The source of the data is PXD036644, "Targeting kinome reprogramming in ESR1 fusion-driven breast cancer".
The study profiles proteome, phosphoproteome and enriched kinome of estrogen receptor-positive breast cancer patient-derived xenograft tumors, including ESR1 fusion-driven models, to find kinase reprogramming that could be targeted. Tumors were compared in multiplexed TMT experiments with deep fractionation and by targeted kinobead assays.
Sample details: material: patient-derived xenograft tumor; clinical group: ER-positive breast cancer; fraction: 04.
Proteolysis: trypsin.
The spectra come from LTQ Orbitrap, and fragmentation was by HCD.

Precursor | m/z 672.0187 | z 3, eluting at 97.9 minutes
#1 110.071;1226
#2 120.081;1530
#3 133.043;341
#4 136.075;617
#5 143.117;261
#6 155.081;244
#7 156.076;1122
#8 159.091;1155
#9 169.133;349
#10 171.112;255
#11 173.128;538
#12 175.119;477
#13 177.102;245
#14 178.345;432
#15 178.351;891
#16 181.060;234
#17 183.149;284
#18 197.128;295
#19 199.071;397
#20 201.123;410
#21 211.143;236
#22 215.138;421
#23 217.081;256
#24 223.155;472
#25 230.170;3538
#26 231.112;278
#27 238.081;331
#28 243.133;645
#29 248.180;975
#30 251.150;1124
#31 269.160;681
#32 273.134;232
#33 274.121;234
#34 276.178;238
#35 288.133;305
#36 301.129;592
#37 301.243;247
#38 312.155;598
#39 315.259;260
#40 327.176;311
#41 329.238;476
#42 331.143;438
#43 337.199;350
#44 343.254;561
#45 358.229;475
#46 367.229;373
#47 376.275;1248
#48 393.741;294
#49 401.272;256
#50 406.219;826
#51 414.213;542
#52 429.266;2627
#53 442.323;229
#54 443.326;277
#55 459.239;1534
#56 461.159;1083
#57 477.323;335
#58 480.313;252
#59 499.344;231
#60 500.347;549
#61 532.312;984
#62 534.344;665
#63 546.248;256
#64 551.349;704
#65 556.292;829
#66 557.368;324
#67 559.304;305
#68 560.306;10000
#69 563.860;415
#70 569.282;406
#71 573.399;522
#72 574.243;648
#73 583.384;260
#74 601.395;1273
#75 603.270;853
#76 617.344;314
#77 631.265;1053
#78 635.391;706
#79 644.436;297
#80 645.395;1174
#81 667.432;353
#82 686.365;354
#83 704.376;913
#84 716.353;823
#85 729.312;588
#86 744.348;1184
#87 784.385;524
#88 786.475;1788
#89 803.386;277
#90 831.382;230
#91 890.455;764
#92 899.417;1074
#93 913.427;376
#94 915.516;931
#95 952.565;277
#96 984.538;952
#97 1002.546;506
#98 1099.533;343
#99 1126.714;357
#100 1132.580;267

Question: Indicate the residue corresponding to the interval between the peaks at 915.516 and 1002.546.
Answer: Peak-to-peak difference 87.030; matches serine (S), residue mass 87.032.

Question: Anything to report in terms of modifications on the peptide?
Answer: Yes. The peptide carries the following: a TMT 6/10/11-plex tag on the N-terminus and carbamidomethylation on C12.

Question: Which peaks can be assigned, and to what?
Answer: 110.071 is imm H, 133.043 is imm C(cam), 136.075 is imm Y, 156.076 is y1+, 230.170 is cleaved tag, 251.150 is y2-H2O+, 269.160 is y2+, 274.121 is AAM internal, 331.143 is GLC[+57.0215] internal, 358.229 is b2+, 401.272 is a3+, 406.219 is y3+, 414.213 is YHL internal, 429.266 is b3+, 461.159 is C[+57.0215]YH internal, 532.312 is a4+, 560.306 is b4+, 569.282 is y4+, 574.243 is LC[+57.0215]YH internal, 729.312 is y5+, 784.385 is y13-H2O++, 786.475 is b6+, 899.417 is y7+, 915.516 is b7+, 984.538 is b8-H2O+, 1002.546 is b8+, 1099.533 is y9+

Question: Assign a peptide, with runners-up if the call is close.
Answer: [+229.1629]-GAAMIIESLGLC[+57.0215]YHLH (99%)